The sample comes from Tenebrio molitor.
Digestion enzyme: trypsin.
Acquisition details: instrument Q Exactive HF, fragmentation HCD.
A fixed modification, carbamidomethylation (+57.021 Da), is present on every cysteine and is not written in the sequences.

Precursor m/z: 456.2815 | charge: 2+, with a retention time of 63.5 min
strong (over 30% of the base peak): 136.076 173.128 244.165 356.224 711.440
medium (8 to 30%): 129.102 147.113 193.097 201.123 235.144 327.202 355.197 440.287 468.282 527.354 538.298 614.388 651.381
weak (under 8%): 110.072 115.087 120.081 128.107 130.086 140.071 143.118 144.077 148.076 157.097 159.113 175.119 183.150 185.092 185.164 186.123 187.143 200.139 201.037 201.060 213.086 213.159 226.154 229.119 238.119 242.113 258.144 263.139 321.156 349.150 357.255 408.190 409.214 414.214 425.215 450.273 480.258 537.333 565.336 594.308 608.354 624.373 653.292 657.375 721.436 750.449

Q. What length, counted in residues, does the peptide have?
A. The peptide is 9 residues long.

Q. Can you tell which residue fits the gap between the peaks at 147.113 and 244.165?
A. The spacing of 97.052 matches proline (P), whose residue mass is 97.053.

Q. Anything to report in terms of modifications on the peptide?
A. Negative.

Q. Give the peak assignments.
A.
mz,ion
173.128,a2+
356.224,y7++
244.165,y2+
711.440,y7+
614.388,y6+
355.197,int. LPSG
468.282,int. PSGIL
201.123,b2+
129.102,y1-H2O+
147.113,y1+
527.354,y5+
185.092,int. PS
226.154,y2-H2O+
157.097,int. PS-CO
242.113,int. PSG
258.144,int. SGI
130.086,y1-NH3+
565.336,int. PSGILP

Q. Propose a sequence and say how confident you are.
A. SLPSGILPK - confident, 99%

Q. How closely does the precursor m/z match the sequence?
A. We calculate m/z 456.2817, so the error is -0.4 ppm.

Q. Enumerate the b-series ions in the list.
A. b2.

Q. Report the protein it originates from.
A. Uncharacterized protein (GEV33_013483, A0A8J6H768), residues 357 to 365.